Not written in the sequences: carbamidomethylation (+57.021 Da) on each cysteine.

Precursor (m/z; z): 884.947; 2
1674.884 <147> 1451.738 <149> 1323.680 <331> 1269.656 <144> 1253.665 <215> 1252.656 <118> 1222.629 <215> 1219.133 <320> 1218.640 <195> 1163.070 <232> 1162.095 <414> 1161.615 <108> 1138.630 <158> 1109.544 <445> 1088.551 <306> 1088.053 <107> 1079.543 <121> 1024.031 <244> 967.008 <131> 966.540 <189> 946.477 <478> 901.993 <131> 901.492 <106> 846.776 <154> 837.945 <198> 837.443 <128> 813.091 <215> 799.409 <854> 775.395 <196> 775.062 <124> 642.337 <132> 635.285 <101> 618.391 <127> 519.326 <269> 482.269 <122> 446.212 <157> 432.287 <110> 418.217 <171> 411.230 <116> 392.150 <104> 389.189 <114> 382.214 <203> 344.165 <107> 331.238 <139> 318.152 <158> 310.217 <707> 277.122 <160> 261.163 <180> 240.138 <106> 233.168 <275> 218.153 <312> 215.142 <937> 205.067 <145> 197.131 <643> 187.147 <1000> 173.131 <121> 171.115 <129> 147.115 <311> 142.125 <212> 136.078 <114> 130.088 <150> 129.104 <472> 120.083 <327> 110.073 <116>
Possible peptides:
  GLM[Oxidation]GATLYFPGYATYK	99%
Elemental formula: C84H121N17O23S
Calculated monoisotopic mass: 1767.8542 Da
Matched intensity: 33%
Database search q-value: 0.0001
Precursor neutral mass: 1767.879 Da
Order not fixed by the main ion series: G1-L2, G4-A5, P10-Y12, T14-Y15
Assigned peaks:
1674.884 <147> [?] 1451.738 <149> [y13] 1323.680 <331> [y11] 1269.656 <144> [?] 1253.665 <215> [?] 1252.656 <118> [?] 1222.629 <215> [y10] 1219.133 <320> [?] 1218.640 <195> [?] 1163.070 <232> [?] 1162.095 <414> [?] 1161.615 <108> [?] 1138.630 <158> [?] 1109.544 <445> [y9] 1088.551 <306> [?] 1088.053 <107> [?] 1079.543 <121> [?] 1024.031 <244> [?] 967.008 <131> [?] 966.540 <189> [?] 946.477 <478> [y8] 901.993 <131> [?] 901.492 <106> [?] 846.776 <154> [?] 837.945 <198> [?] 837.443 <128> [?] 813.091 <215> [?] 799.409 <854> [y7] 775.395 <196> [?] 775.062 <124> [?] 642.337 <132> [b7-H2O] 635.285 <101> [?] 618.391 <127> [?] 519.326 <269> [?] 482.269 <122> [y4] 446.212 <157> [b5] 432.287 <110> [?] 418.217 <171> [a5] 411.230 <116> [y3] 392.150 <104> [?] 389.189 <114> [LM[Oxidation]GA internal] 382.214 <203> [b5-CH4SO] 344.165 <107> [?] 331.238 <139> [?] 318.152 <158> [b3] 310.217 <707> [?] 277.122 <160> [?] 261.163 <180> [?] 240.138 <106> [?] 233.168 <275> [?] 218.153 <312> [?] 215.142 <937> [?] 205.067 <145> [?] 197.131 <643> [?] 187.147 <1000> [?] 173.131 <121> [?] 171.115 <129> [b2] 147.115 <311> [y1] 142.125 <212> [?] 136.078 <114> [imm(Y)] 130.088 <150> [y1-NH3] 129.104 <472> [y1-H2O] 120.083 <327> [imm(F)] 110.073 <116> [?]
Another precursor seems to contribute: ITLFEDEKPSHVDGDSFLVSTLAK (3+, m/z 883.47): b2 215.14, y2 218.15, y3 331.24, y4 432.29, y6 618.39, y12 1252.66

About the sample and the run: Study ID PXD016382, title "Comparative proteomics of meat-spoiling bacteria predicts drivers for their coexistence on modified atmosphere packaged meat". Conditions of this sample: material: bacterial cells; medium: meat simulation medium; time: exponential growth phase. Proteins were subjected to digestion with trypsin. MS/MS on Q Exactive HF-X, fragmentation by HCD.